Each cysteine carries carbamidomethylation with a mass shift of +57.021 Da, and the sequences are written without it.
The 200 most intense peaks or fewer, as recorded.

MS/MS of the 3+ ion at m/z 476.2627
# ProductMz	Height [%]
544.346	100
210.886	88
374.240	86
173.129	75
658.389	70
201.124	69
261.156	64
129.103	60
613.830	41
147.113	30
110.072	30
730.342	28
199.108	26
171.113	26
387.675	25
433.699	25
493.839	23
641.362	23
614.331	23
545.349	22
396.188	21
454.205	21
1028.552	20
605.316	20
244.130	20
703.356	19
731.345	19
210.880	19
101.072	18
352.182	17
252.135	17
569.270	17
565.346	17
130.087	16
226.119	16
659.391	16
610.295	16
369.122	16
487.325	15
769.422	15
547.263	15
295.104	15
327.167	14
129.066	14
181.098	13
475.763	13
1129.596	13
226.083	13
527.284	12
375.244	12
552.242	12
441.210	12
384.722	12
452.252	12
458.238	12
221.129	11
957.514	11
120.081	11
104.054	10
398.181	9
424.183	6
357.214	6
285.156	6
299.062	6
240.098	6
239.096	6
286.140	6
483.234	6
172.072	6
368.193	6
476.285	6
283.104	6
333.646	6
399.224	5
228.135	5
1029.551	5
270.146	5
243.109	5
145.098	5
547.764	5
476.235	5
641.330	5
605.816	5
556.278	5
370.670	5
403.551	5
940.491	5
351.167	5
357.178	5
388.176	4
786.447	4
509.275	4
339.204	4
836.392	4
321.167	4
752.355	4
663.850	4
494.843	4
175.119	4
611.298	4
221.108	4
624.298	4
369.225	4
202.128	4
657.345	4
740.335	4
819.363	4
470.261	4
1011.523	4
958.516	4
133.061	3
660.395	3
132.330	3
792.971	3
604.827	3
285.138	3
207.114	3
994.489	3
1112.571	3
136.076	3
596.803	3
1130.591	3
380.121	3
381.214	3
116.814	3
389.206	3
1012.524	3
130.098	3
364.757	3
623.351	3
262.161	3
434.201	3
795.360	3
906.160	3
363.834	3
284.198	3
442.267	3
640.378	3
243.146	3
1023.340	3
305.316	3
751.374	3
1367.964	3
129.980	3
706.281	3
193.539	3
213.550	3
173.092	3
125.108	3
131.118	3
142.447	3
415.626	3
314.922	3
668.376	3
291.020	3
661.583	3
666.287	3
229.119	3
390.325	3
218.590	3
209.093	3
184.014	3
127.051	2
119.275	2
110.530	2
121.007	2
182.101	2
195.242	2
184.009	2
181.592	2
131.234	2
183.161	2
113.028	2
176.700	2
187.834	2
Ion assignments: 147.113 -> y1 +K; 261.156 -> y2 +N; 374.240 -> y3 +L; 487.325 -> y4 +L; 544.346 -> y5 +G; 658.389 -> y6 +N; 786.447 -> y7 +Q; 957.514 -> y9 +GN; 1028.552 -> y10 +A; 1129.596 -> y11 +T; 613.830 -> y12++ +P; 657.345 -> y13++ +S; 201.124 -> b2 +IS; 399.224 -> b4 +PT; 470.261 -> b5 +A; 527.284 -> b6 +G; 641.330 -> b7 +N; 129.103 -> y1-H2O; 130.087 -> y1-NH3; 243.146 -> y2-H2O; 244.130 -> y2-NH3; 357.214 -> y3-NH3; 641.362 -> y6-NH3; 769.422 -> y7-NH3; 940.491 -> y9-NH3; 1011.523 -> y10-NH3; 1112.571 -> y11-NH3; 604.827 -> y12-H2O++; 605.316 -> y12-NH3++; 381.214 -> b4-H2O; 452.252 -> b5-H2O; 509.275 -> b6-H2O; 624.298 -> b7-NH3; 751.374 -> b8-H2O; 752.355 -> b8-NH3; 173.129 -> a2; 442.267 -> a5; 129.066 -> AG internal; 145.098 -> TA-CO internal; 171.113 -> GL internal; 172.072 -> GN internal; 173.092 -> TA internal; 181.098 -> PT-H2O internal; 199.108 -> PT internal; 228.135 -> LN internal; 243.109 -> NQ internal; 252.135 -> PTA-H2O internal; 270.146 -> PTA internal; 284.198 -> GLL internal; 285.156 -> NGL internal; 286.140 -> SPT internal; 327.167 -> PTAG internal; 357.178 -> SPTA internal; 441.210 -> PTAGN internal; 569.270 -> PTAGNQ internal; 101.072 -> imm. Q; 182.101 -> PT-H2O internal iso1; 202.128 -> b2 iso1; 262.161 -> y2 iso1; 375.244 -> y3 iso1; 545.349 -> y5 iso1; 605.816 -> y12-NH3++ iso1; 614.331 -> y12++ iso1; 659.391 -> y6 iso1; 660.395 -> y6 iso2; 958.516 -> y9 iso1; 1012.524 -> y10-NH3 iso1; 1029.551 -> y10 iso1; 1130.591 -> y11 iso1
Match: ISPTAGNQNGLLNK (99%)
Precursor error: +6.1 ppm; Cleavages seen: 13 of 13; Protein's organism: Homo sapiens; Measured neutral mass: 1425.766 Da; Residues whose order the peaks leave open: none

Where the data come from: Sample source (organism): Homo sapiens. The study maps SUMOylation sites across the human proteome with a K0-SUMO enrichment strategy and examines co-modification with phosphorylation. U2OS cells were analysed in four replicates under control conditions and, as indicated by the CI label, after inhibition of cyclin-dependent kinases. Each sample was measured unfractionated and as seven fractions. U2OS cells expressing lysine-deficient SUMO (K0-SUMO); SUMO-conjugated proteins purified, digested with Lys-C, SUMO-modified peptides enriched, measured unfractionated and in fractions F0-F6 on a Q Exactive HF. Recorded for this sample: strain: U2OS; material: cells; extract: SUMO-modified peptides enriched; method: Q Exactive HF, fractionated; fraction: fraction 4. Precursor fragmentation: HCD.